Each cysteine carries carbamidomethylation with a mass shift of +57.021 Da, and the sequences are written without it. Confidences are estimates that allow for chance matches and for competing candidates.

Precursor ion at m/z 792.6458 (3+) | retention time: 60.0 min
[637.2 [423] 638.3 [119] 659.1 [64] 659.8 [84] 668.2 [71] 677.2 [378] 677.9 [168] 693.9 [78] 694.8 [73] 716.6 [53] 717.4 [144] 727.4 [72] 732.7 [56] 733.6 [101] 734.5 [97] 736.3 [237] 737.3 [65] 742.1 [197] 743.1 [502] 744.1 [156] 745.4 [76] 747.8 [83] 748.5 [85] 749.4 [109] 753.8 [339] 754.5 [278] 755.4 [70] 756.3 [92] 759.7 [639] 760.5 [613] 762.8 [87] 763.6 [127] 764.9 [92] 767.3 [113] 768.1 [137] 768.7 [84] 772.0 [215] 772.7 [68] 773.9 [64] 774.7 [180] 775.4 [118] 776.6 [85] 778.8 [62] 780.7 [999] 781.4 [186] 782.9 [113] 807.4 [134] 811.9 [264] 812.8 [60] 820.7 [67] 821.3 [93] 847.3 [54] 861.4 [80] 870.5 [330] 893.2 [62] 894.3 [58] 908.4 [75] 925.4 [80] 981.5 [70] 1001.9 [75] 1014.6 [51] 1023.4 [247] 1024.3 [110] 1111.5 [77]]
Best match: EEPLS[Phospho]EEEPCTSTAVPS[Phospho]PEK, 85%
Elemental formula: C92H148N22O45P2S
Theoretical neutral mass: 2374.9165 Da
Matched intensity: 31%
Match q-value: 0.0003
Protein: Nucleolar protein 58 (Nop58, Q6DFW4)
Protein positions: 505-524
Precursor neutral mass: 2374.916 Da
Interpreted peaks:
m/z 759.7: precursor-H3PO4+++
m/z 637.2: y5
m/z 677.2: y12++
m/z 870.5: b15++
m/z 1023.4: b8
m/z 736.3: y6
m/z 772.0: b14-H3PO4++
m/z 742.1: y13++
m/z 807.4: y7
m/z 1024.3: b8 iso1
m/z 925.4: b8-H3PO4
m/z 908.4: y8
m/z 737.3: y6 iso1

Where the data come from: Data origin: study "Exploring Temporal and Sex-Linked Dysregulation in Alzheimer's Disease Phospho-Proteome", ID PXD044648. The analysed material came from Mus musculus. Recorded for this sample: material: hippocampus; time: 9 months of age; extract: TiO2-enriched phosphopeptides. Proteolysis was carried out with trypsin. Fragmentation by CID; spectra measured on LTQ Orbitrap Elite. MS2 resolution: low (0.5 m/z tolerance).